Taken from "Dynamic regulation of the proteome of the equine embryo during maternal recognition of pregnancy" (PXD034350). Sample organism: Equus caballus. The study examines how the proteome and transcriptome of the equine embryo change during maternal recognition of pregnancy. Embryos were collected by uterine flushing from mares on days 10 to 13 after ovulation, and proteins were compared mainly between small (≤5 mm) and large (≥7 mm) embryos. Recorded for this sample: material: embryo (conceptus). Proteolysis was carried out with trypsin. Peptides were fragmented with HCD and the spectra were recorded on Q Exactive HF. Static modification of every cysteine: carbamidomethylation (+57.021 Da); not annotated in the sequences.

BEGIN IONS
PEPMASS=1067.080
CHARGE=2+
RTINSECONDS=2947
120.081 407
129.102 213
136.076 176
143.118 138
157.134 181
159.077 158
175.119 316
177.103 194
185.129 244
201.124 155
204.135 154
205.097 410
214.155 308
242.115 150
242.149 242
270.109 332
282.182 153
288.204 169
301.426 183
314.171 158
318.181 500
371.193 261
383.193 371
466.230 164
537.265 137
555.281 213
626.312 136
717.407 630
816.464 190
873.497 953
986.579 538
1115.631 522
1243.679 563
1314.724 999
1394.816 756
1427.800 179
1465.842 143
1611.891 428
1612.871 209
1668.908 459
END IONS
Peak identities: {"175.119": "y(1) +R", "288.204": "y(2) +I", "717.407": "y(6)", "873.497": "y(8) +GV", "986.579": "y(9) +L", "1115.631": "y(10) +E", "1243.679": "y(11) +Q", "1314.724": "y(12) +A", "1427.800": "y(13) +L", "1611.891": "y(15) +PS", "1668.908": "y(16) +G", "205.097": "b(2) +GF", "318.181": "b(3) +L", "177.103": "a(2)", "157.134": "internal LA-CO", "185.129": "internal LA", "201.124": "internal SL", "242.115": "internal GPS", "371.193": "internal QEL", "626.312": "internal PSLAQE", "120.081": "imm(F)"}
Best match: GFLFGPSLAQELGVGCVLIR - high, 99%
Elemental formula: C98H157N25O26S; Explained intensity: 66%; Source protein: Adenine phosphoribosyltransferase (APRT, F6RHD5); Protein positions: 72-91; Precursor neutral mass: 2132.145 Da